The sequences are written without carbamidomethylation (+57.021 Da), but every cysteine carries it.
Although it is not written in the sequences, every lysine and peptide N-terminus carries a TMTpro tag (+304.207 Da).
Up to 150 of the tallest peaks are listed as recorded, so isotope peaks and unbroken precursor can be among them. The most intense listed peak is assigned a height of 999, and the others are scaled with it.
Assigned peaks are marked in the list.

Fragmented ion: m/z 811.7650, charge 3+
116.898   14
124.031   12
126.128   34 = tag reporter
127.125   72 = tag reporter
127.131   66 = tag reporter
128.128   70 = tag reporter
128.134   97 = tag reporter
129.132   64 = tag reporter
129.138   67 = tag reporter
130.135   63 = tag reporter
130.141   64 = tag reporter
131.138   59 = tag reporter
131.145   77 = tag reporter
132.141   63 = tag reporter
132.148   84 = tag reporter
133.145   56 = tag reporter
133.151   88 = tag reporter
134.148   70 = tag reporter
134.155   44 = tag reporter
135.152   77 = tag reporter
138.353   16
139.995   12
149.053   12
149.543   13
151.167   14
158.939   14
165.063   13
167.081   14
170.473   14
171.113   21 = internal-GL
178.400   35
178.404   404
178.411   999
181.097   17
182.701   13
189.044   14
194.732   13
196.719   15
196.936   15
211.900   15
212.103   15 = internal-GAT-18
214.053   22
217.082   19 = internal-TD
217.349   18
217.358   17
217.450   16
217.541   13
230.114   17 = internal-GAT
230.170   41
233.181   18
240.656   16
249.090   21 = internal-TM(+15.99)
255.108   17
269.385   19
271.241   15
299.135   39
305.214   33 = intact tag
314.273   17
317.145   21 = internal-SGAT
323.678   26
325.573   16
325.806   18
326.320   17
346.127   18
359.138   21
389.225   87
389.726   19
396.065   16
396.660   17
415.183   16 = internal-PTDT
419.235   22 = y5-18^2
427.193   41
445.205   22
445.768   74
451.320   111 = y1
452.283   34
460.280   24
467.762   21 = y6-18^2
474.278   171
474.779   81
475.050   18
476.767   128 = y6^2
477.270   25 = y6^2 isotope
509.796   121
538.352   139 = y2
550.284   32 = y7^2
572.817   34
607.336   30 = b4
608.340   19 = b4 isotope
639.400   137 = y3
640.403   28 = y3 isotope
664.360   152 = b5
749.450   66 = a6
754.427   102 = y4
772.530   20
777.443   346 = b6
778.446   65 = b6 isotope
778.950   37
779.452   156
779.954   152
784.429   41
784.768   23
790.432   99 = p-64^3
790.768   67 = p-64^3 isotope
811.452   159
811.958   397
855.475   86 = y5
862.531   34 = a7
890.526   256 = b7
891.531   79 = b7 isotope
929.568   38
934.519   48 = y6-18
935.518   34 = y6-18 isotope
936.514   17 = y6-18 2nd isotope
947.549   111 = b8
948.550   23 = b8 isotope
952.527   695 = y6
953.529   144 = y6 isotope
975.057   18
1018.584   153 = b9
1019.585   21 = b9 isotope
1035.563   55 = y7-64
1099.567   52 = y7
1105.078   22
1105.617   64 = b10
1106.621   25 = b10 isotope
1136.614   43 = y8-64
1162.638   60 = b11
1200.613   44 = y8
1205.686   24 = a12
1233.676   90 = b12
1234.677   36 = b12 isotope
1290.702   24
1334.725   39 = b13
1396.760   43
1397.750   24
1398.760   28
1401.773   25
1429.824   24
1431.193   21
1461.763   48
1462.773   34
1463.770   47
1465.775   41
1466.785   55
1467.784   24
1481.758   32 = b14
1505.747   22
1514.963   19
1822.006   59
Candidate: GTGSGLIGASGATM(+15.99)PTDTSK - 99%
Molecular formula: C89[13C]14H175N23[15N]4O37S; Mass error: +0.7 ppm; Intensity explained: 54%; Organism: Homo sapiens

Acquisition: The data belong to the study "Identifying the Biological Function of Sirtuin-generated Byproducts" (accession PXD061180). Organism: Homo sapiens. enzyme=trypsin. For these measurements the instrument was Orbitrap Fusion Lumos and fragmentation was done by HCD.